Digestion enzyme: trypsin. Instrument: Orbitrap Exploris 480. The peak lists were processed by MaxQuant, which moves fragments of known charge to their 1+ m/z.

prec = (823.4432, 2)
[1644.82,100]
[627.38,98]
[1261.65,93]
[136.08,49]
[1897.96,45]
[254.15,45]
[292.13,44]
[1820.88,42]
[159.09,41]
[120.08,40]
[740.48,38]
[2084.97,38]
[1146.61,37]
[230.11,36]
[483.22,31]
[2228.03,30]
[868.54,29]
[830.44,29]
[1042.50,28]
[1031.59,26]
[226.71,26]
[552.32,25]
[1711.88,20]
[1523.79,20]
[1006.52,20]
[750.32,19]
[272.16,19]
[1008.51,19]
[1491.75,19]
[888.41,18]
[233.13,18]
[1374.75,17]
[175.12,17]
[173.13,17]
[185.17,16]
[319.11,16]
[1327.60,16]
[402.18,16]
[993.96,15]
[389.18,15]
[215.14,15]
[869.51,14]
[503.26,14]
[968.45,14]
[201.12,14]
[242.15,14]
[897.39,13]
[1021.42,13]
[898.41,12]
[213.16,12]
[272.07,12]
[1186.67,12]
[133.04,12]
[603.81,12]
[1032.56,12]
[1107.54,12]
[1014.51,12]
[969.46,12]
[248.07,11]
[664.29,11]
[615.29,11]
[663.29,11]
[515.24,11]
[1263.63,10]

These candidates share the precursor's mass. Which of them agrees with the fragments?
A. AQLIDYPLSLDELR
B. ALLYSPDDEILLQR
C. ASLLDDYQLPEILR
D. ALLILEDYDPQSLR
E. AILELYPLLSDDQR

Option C. The matched b and y ions number 1 for A, 1 for B, 10 for C, 1 for D and 1 for E.

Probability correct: 99%
Peaks accounted for: 136.08 [immonium Y], 175.12 [y1], 254.15 [b3-18], 272.16 [b3], 615.29 [b6], 627.38 [y5], 740.48 [y6], 868.54 [y7], 888.41 [b8-18], 1031.59 [y8], 1146.61 [y9], 1261.65 [y10], 1374.75 [y11]